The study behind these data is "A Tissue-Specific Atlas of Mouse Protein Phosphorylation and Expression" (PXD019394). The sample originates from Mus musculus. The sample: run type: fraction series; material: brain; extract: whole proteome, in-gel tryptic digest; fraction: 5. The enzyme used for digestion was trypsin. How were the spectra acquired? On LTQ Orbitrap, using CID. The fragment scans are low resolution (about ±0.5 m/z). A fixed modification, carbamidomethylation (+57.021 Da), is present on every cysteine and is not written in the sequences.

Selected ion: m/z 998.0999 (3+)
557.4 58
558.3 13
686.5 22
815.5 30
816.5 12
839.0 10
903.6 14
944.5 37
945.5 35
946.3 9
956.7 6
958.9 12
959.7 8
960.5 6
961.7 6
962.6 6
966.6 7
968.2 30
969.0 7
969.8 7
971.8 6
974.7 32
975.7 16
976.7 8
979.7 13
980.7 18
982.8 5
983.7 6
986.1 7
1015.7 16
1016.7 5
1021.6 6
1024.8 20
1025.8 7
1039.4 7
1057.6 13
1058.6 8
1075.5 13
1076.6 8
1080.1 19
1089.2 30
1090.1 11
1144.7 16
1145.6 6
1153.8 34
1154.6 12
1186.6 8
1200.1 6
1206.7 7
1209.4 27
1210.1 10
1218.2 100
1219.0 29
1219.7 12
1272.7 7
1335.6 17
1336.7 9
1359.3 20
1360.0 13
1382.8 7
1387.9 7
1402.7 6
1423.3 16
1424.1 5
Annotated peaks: y(6) at 557.4 | y(7) +E at 686.5 | y(8) +E at 815.5 | y(9) +E at 944.5 | y(10) +L at 1057.6 | y(11) +E at 1186.6 | b(9) at 1015.7 | b(10) +Q[Deamidated] at 1144.7 | b(12) +EE at 1402.7 | b(16)++ at 968.2 | b(19)++ +LEE at 1153.8 | b(23)++ at 1360.0 | y(17)-H2O++ at 980.7 | y(6) 13C at 558.3 | y(8) 13C at 816.5 | b(9) 13C at 1016.7 | y(10) 13C at 1058.6 | b(10) 13C at 1145.6
Best candidate: VTEGTIREEQ[Deamidated]EECDEELEEEPGQGAK (uncertain); VTEGTIR[Deamidated]EEQEECDEELEEEPGQGAK (outside chance); VTEGTIREEQEECDEELEEEPGQGAK selected as M+1 (outside chance)
Source protein: Band 4.1-like protein 2 (Epb41l2, O70318)
Residues: 744-769